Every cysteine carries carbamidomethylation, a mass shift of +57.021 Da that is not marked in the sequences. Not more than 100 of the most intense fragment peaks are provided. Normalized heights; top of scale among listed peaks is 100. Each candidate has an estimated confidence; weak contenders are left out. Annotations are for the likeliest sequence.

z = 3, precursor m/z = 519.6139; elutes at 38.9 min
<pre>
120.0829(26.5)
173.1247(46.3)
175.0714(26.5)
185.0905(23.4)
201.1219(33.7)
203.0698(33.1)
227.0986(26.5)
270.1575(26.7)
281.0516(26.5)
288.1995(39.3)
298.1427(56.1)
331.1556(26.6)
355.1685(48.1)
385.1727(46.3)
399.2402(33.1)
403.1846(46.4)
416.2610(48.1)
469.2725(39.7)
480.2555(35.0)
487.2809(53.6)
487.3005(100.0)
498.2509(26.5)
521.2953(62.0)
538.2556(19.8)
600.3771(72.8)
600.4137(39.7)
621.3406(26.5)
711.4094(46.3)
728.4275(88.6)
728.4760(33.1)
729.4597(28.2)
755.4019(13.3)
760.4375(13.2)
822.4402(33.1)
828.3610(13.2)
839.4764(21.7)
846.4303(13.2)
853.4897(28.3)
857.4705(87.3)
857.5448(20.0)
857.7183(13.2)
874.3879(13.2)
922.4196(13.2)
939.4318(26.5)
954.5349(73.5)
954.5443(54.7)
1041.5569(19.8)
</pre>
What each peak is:
288.20 → y(2) +LR
416.26 → y(3) +Q
487.30 → y(4) +A
600.38 → y(5) +L
728.43 → y(6) +Q
857.47 → y(7) +E
954.53 → y(8) +P
1041.56 → y(9) +S
521.30 → y(9)^2
621.34 → y(11)^2 +SL
203.07 → b(2) +DS
403.18 → b(4) +IS
399.24 → y(3)-NH3
711.41 → y(6)-NH3
839.48 → y(7)-H2O
298.14 → b(3)-H2O
385.17 → b(4)-H2O
498.25 → b(5)-H2O
939.43 → b(9)-H2O
175.07 → a(2)
185.09 → internal-SP
201.12 → internal-SI
Peptide: DSISLSPEQLAQLR, very high
Formula: C66H113N19O24 | Calculated monoisotopic mass: 1555.8206 Da | Matched intensity: 60% | Bond coverage: 11 of 13 | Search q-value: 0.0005 | Source protein: Carbonic anhydrase 1 (Ca1, P13634) | Location: 215-228 | Order not fixed by the main ion series: D1-S2, L13-R14

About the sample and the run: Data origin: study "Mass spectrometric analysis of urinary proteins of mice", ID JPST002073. organism=Mus musculus. Sample conditions: material: urine. Digest: trypsin. Spectrometer: TripleTOF 5600.